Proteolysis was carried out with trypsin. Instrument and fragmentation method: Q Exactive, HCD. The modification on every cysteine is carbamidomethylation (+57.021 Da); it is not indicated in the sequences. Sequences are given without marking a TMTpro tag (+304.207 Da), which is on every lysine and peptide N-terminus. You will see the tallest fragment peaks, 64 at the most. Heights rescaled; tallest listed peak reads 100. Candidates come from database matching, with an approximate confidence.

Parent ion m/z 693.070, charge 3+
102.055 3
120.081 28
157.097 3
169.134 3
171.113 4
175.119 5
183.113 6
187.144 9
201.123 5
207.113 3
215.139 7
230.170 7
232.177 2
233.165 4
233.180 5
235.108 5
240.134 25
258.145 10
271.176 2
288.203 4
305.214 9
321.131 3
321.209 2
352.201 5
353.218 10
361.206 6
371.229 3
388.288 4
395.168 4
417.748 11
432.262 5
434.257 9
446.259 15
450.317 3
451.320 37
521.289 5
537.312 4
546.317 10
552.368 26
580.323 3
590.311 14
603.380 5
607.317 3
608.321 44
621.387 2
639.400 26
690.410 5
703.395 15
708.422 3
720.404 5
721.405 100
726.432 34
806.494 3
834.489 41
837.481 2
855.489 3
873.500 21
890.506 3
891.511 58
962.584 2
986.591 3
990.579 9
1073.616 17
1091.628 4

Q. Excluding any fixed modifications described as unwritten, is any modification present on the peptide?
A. No, nothing to report.

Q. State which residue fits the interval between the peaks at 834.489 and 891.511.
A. A difference of 57.022 is observed; it matches glycine (G), residue mass 57.021.

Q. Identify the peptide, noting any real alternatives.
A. ESSIIGVTLFSSTK (99%)

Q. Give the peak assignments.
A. 451.320 [y(1)+], 552.368 [y(2)+], 639.400 [y(3)+], 726.432 [y(4)+], 873.500 [y(5)+], 986.591 [y(6)+], 434.257 [b(1)+], 521.289 [b(2)+], 608.321 [b(3)+], 721.405 [b(4)+], 834.489 [b(5)+], 891.511 [b(6)+], 990.579 [b(7)+], 1091.628 [b(8)+], 621.387 [y(3)-H2O+], 708.422 [y(4)-H2O+], 855.489 [y(5)-H2O+], 590.311 [b(3)-H2O+], 703.395 [b(4)-H2O+], 1073.616 [b(8)-H2O+], 580.323 [a(3)+], 806.494 [a(5)+], 962.584 [a(7)+], 157.097 [internal-GV], 171.113 [internal-IG], 183.113 [internal-SI-H2O], 187.144 [internal-TL-CO], 201.123 [internal-SI], 207.113 [internal-FS-CO], 215.139 [internal-TL], 235.108 [internal-FS], 240.134 [internal-GVT-H2O], 258.145 [internal-GVT], 371.229 [internal-SIIG], 102.055 [imm. E], 120.081 [imm. F], 305.214 [intact tag]